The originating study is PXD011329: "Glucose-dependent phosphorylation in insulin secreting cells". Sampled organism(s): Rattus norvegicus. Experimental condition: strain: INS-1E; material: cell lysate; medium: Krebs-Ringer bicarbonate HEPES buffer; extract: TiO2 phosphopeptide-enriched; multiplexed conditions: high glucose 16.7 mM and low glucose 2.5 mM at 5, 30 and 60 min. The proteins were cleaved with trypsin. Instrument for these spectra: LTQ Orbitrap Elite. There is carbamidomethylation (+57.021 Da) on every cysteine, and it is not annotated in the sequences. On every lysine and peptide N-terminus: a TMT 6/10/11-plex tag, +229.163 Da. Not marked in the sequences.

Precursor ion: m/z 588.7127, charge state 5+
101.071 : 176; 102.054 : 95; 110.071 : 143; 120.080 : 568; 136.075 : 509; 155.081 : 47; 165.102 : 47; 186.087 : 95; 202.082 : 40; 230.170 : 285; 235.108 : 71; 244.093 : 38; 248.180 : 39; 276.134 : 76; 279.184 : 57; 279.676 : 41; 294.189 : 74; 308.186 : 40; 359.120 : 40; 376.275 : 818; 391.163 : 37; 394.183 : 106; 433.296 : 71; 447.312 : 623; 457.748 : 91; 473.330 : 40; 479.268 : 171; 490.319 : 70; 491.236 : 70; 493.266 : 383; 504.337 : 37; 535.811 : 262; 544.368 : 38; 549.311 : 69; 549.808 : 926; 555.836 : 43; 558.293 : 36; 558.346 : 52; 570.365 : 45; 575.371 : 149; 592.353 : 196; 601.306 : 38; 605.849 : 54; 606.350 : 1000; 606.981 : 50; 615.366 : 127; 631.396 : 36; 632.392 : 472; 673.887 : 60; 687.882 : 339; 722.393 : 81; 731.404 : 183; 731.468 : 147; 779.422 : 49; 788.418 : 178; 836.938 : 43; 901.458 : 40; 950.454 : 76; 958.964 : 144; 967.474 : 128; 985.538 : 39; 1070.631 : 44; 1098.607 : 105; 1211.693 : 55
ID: TSRPENAIIYSNNEDFQVGQAK, 0.99
Modified residues: only the fixed ones | Theoretical neutral mass: 2938.5190 Da | Mass error: +2.7 ppm | Matched intensity: 78% | Protein match: Transketolase (Tkt, P50137) | Taxon: Rattus norvegicus | Observed mass: 2938.527 Da | Residues the ladder does not order: T1-N6, N13-D15, F16-Q17
Assigned peaks: imm(Q) (101.07), imm(E) (102.05), imm(F) (120.08), imm(Y) (136.08), internal-NA (186.09), internal-SN (202.08), whole tag (230.17), internal-EN (244.09), internal-FQ (276.13), y3-NH3++ (279.68), y4-NH3++ (308.19), internal-NED (359.12), y1 (376.28), internal-DFQ (391.16), y2 (447.31), b6++ (457.75), b7++ (493.27), b8++ (549.81), y3-NH3 (558.35), y3 (575.37), b9++ (606.35), y4-NH3 (615.37), y4 (632.39), b10++ (687.88), b11-H2O++ (722.39), b11++ (731.40), y5 (731.47), b12++ (788.42), b15-NH3++ (958.96), b15++ (967.47), b8 (1098.61), b9 (1211.69)